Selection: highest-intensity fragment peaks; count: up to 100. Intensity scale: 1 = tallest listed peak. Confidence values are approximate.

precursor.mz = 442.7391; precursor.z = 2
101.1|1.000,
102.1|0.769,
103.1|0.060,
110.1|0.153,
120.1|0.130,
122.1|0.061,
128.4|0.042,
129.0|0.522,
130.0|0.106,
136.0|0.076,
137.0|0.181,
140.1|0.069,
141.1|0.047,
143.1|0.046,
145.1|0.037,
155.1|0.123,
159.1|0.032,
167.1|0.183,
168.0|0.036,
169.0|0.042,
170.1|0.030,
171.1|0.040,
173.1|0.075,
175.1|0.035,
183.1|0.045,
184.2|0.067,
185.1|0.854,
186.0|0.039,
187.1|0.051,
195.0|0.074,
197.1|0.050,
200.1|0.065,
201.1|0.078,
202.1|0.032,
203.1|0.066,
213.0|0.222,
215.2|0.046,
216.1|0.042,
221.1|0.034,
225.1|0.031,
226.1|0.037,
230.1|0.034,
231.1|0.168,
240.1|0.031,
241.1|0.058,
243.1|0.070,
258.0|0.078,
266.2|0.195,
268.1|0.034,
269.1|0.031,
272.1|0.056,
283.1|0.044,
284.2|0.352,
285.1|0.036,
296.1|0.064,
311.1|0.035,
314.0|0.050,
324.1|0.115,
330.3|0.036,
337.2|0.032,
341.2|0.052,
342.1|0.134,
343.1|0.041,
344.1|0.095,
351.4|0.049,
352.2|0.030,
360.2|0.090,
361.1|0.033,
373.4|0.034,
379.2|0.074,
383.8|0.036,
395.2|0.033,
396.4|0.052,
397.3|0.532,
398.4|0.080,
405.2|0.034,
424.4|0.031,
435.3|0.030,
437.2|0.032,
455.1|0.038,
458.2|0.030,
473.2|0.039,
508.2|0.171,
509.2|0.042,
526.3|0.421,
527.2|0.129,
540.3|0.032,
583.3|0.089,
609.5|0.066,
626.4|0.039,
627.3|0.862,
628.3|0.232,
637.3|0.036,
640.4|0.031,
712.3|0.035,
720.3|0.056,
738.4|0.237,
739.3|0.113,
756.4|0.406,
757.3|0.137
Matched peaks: a2+ = 101.1; b2+ = 129.0; y1-H2O+ = 167.1; y1+ = 185.1; a3+ = 230.1; b3-H2O+ = 240.1; b3+ = 258.0; y2-H2O+ = 266.2; y2+ = 284.2; b4-H2O+ = 341.2; y3+ = 397.3; y3+ iso1 = 398.4; y4-H2O+ = 508.2; y4+ = 526.3; y4+ iso1 = 527.2; b6-H2O+ = 583.3; y5+ = 627.3; y5+ iso1 = 628.3; y6-H2O+ = 738.4; y6+ = 756.4; y6+ iso1 = 757.3
Sequences that fit:
* GAETELVR[Label:13C(6)15N(4)] - 0.99
Molecular formula: C30[13C]6H63N7[15N]4O14
Precursor error: -0.2 ppm
Matched intensity: 55%
Backbone bonds with an ion: 6 of 7
Source protein: 28S rRNA (cytosine(4447)-C(5))-methyltransferase (NOP2, P46087)
Location: 23-30
Precursor neutral mass: 883.464 Da

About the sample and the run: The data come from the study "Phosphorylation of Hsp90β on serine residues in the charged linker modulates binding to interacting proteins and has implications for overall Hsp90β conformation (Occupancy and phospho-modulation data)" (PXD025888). Organism of origin: Homo sapiens. The measurements were made on Orbitrap Fusion. Fragment m/z values are accurate only to about 0.5.